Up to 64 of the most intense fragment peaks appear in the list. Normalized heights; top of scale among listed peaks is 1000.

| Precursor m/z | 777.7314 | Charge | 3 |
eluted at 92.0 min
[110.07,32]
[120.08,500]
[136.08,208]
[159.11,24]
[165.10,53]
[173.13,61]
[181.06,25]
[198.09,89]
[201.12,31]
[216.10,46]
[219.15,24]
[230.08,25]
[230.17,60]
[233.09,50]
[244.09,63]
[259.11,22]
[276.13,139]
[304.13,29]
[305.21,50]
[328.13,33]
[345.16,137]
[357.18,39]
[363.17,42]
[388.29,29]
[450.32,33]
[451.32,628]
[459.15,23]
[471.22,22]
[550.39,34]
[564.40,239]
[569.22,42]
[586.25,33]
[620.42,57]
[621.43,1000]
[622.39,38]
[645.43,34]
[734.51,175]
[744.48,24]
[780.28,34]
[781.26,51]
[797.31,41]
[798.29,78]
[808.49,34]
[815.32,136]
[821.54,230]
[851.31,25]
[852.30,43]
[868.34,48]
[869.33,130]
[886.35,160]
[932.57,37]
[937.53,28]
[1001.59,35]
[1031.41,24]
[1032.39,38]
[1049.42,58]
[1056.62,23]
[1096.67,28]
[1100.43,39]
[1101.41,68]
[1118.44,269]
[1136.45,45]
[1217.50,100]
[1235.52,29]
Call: QDLNDNDAYSVFQSIGLK[TMTpro]
Confidence: confident
Chemical formula: C96[13C]7H160N24[15N]2O35 | Theoretical neutral mass: 2330.1715 Da | Matched intensity: 82% | Observed mass: 2330.172 Da
Assigned peaks:
451.32 → y1
564.40 → y2
621.43 → y3
734.51 → y4
821.54 → y5
1096.67 → y7
244.09 → b2
357.18 → b3
471.22 → b4
586.25 → b5
815.32 → b7
886.35 → b8
1049.42 → b9
1136.45 → b10
1235.52 → b11
932.57 → y6-NH3
569.22 → b5-NH3
797.31 → b7-H2O
798.29 → b7-NH3
868.34 → b8-H2O
869.33 → b8-NH3
1031.41 → b9-H2O
1032.39 → b9-NH3
1118.44 → b10-H2O
1217.50 → b11-H2O
216.10 → a2
173.13 → internal SI-CO
201.12 → internal SI
230.08 → internal ND
276.13 → internal FQ
345.16 → internal FQS-H2O
363.17 → internal FQS
459.15 → internal NDND
120.08 → Imm-F
136.08 → Imm-Y
305.21 → intact tag

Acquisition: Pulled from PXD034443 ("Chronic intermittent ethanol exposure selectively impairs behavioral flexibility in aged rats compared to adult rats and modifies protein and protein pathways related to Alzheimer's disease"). The biological material was derived from Rattus norvegicus. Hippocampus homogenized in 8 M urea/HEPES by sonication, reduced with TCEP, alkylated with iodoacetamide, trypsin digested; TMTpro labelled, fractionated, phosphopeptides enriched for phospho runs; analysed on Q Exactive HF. Recorded for this sample: material: hippocampus; time: young adult (8 weeks old at start); tmt mix: ethanol gavage and water gavage rats; fraction: 24. The digest was prepared with trypsin. MS used: Q Exactive HF.